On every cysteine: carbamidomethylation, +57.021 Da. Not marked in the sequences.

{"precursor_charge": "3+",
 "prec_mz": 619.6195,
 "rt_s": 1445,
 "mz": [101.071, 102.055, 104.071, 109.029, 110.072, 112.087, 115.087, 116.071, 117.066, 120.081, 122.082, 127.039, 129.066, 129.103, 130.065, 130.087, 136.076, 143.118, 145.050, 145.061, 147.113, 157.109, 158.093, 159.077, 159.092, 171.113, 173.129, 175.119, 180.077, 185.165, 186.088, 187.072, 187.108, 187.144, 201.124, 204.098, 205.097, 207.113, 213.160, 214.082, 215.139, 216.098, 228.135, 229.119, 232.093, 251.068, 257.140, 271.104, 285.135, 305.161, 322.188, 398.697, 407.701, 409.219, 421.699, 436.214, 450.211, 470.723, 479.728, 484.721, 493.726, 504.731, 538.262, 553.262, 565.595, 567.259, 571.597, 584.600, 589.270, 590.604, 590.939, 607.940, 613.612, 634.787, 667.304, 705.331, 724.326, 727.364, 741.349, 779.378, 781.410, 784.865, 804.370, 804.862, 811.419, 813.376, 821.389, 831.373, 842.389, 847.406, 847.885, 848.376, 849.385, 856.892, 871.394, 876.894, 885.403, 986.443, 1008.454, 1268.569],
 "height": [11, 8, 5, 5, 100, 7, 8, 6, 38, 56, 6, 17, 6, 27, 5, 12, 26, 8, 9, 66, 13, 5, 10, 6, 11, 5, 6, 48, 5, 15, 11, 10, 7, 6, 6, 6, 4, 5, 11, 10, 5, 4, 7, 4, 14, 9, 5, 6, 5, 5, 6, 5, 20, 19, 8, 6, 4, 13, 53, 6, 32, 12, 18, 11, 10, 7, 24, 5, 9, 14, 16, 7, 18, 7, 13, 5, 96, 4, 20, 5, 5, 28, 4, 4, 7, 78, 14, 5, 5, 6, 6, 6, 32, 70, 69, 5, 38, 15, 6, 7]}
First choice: SGSGSGRPYHFGEESFR
Confidence: confident, 99%
Elemental formula: C80H113N25O27 | Calculated monoisotopic mass: 1855.8238 Da | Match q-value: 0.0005
Labelled peaks:
- immonium E, 102.055
- immonium H, 110.072
- immonium R-NH3, 112.087
- a2, 117.066
- immonium F, 120.081
- immonium Y, 136.076
- b2, 145.061
- y1-H2O, 157.109
- y1-NH3, 158.093
- int GE-CO, 159.077
- y1, 175.119
- int GE, 187.072
- a3, 204.098
- int FG, 205.097
- b3-H2O, 214.082
- b3, 232.093
- int HF-CO, 257.140
- b4-H2O, 271.104
- int HF, 285.135
- y2-NH3, 305.161
- y2, 322.188
- y3, 409.219
- b10-H2O 2+, 484.721
- b10 2+, 493.726
- y8 2+, 504.731
- y4, 538.262
- b11 2+, 567.259
- y15 3+, 571.597
- b7, 589.270
- y16 3+, 590.604
- y16 3+ M+1, 590.939
- prec-H2O 3+, 613.612
- y10 2+, 634.787
- y5, 667.304
- y6, 724.326
- y12 2+, 741.349
- y13 2+, 784.865
- y14-H2O 2+, 804.370
- y14-NH3 2+, 804.862
- y14 2+, 813.376
- a9, 821.389
- b9-H2O, 831.373
- y15-H2O 2+, 847.885
- y15-NH3 2+, 848.376
- b9, 849.385
- y15 2+, 856.892
- y7, 871.394
- y16-NH3 2+, 876.894
- y16 2+, 885.403
- b10, 986.443
- y8, 1008.454
- y10, 1268.569

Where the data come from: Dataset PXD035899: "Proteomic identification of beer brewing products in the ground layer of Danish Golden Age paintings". Canvas samples extracted in GuHCl/TCEP/CAA/Tris at 80°C, LysC then trypsin digestion, C18 stage-tip cleanup; nanoLC C18 77 min gradient, DDA on Q Exactive HF (pilot top12, main top10) or Q Exactive HF-X. Experimental condition: material: painting ground layer (canvas). Cleavage enzyme: trypsin. The peptide ions were fragmented by HCD; the mass spectrometer was Q Exactive HF.